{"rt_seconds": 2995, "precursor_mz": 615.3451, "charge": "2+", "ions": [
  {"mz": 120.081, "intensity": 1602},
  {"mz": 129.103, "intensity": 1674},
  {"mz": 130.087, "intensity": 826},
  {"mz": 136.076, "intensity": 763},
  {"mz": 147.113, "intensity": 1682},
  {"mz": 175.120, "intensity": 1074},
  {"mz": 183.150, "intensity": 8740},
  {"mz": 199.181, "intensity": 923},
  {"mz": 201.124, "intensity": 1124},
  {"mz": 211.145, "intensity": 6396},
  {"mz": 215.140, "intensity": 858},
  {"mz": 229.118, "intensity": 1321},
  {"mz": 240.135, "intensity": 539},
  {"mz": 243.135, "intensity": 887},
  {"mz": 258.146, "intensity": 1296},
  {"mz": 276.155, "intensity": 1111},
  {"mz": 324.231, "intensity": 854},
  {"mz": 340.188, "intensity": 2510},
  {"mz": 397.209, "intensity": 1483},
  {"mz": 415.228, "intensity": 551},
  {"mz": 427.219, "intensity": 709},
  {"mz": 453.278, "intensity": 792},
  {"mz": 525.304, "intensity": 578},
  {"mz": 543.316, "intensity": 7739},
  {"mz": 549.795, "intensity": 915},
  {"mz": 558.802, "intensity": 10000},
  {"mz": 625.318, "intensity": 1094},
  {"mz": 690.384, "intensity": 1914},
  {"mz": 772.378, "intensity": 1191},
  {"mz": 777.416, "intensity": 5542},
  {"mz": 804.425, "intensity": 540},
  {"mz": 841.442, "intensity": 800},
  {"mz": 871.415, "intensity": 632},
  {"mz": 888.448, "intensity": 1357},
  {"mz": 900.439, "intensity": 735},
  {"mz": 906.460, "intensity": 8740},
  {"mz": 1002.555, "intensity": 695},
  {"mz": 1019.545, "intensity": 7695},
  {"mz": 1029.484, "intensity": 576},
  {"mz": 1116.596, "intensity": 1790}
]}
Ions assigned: y10^2 (558.802), a2 (183.150), y8 (906.460), y5 (543.316), y9 (1019.545), b2 (211.145), y7 (777.416), internal PLE (340.188), y6 (690.384), y10 (1116.596), y1 (147.113), y1-H2O (129.103), imm F (120.081), internal PGIE (397.209), y8-H2O (888.448), y2-H2O (258.146), y2 (276.155), y10-H2O^2 (549.795), internal LE (243.135), internal LE-CO (215.140), b3 (324.231), y1-NH3 (130.087), b8 (841.442), internal PLES (427.219), y5-H2O (525.304)
Candidates: {"LPLESFPGIEK": "near certain"}
Mods: none
Molecular formula: C58H92N12O17
Monoisotopic mass: 1228.6703 Da
Precursor error: +4.3 ppm
Backbone bonds with an ion: 9 of 10
Protein match: Flavin-containing monooxygenase 5 (FMO5, P49326)
Protein positions: 156-166
Measured neutral mass: 1228.676 Da

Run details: The material is from Homo sapiens. The data were collected using HCD fragmentation.